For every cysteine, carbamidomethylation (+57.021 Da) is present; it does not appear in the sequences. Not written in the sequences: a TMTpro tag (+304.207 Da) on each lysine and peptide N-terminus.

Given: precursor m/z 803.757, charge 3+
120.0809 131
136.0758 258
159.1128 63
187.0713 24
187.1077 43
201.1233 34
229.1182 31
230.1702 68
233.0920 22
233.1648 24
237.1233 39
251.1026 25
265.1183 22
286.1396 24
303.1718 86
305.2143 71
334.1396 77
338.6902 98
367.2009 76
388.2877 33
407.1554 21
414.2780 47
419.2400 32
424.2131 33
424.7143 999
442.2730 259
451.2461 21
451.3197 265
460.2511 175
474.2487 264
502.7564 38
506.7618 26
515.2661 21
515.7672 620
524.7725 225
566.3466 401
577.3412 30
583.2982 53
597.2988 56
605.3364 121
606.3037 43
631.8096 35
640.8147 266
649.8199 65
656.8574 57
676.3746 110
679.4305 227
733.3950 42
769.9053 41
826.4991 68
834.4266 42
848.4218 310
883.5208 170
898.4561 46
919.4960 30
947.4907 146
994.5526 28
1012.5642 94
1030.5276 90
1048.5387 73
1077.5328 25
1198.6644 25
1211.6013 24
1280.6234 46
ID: HYAGDVTYSVEGFIDK
Probability correct: 99%
Modifications: only the fixed ones
Chemical formula: C98[13C]14H167N21[15N]4O33
Explained intensity: 89%
Cleavages seen: 15 of 15
Protein: Unconventional myosin-Ig (Myo1g, Q5SUA5)
Observed mass: 2408.249 Da
Order not shown by the fragments: none
Peaks accounted for: 120.08 = immonium F, 136.08 = immonium Y, 159.11 = SV-CO internal, 187.07 = EG internal, 187.11 = SV internal, 201.12 = VT internal, 229.12 = VE internal, 233.09 = YS-H2O internal, 237.12 = TY-CO internal, 251.10 = YS internal, 265.12 = TY internal, 286.14 = VEG internal, 303.17 = b2²⁺, 305.21 = tag ion, 334.14 = EGF internal, 338.69 = b3²⁺, 367.20 = b4²⁺, 407.16 = YAGD internal, 414.28 = a1, 424.71 = b5²⁺, 442.27 = b1, 451.32 = y1, 474.25 = b6²⁺, 515.77 = b7-H2O²⁺, 524.77 = b7²⁺, 566.35 = y2, 577.34 = a2, 597.30 = b8-H2O²⁺, 605.34 = b2, 606.30 = b8²⁺, 640.81 = b9-H2O²⁺, 649.82 = b9²⁺, 676.37 = b3, 679.43 = y3, 733.40 = b4, 826.50 = y4, 848.42 = b5, 883.52 = y5, 919.50 = a6, 947.49 = b6, 994.55 = y6-H2O, 1012.56 = y6, 1030.53 = b7-H2O, 1048.54 = b7, 1198.66 = y8, 1211.60 = b8, 1280.62 = b9-H2O

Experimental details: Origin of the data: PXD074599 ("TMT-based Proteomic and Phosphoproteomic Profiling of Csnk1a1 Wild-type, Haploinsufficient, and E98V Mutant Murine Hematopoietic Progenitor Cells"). The sample material stems from Mus musculus. Digestion was done with trypsin. The mass spectrometer used was Orbitrap Exploris 480, with HCD as the fragmentation method.